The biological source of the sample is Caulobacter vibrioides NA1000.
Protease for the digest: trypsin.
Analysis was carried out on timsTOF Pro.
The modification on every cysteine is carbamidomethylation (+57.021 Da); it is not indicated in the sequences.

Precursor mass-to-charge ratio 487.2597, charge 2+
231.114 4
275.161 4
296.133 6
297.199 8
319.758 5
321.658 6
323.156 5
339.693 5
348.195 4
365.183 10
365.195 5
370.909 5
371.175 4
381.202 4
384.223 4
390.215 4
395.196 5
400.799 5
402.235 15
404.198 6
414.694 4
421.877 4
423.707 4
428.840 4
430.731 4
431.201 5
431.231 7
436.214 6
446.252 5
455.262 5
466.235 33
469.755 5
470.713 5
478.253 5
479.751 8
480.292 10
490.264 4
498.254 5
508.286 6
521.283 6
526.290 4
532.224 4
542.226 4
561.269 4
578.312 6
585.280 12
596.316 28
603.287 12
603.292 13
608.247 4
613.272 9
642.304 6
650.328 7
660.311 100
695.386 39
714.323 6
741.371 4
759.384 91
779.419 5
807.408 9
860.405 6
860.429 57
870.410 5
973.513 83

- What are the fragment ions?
  365.18 [y3], 466.24 [y4], 603.29 [y5], 660.31 [y6], 759.38 [y7], 860.43 [y8], 508.29 [b5], 402.24 [y4-CH4SO], 585.28 [y5-H2O], 596.32 [y6-CH4SO], 642.30 [y6-H2O], 321.66 [y6-H2O^2], 695.39 [y7-CH4SO], 741.37 [y7-H2O], 480.29 [a5], 455.26 [precursor-CH4SO^2], 478.25 [precursor-H2O^2], 973.51 [precursor], 296.13 [internal GHT]

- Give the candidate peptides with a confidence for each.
  LTVGHTM[+15.9949]AK
Confidence: secure

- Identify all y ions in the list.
  y3, y4, y5, y6, y7 and y8.

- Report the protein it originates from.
  Multicopper oxidase PcoA (CCNA_01015, A0A0H3C598), residues 46 to 54.

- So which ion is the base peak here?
  The m/z 660.311 peak is y6, meaning the last 6 residues (GHTMAK), charge 1+.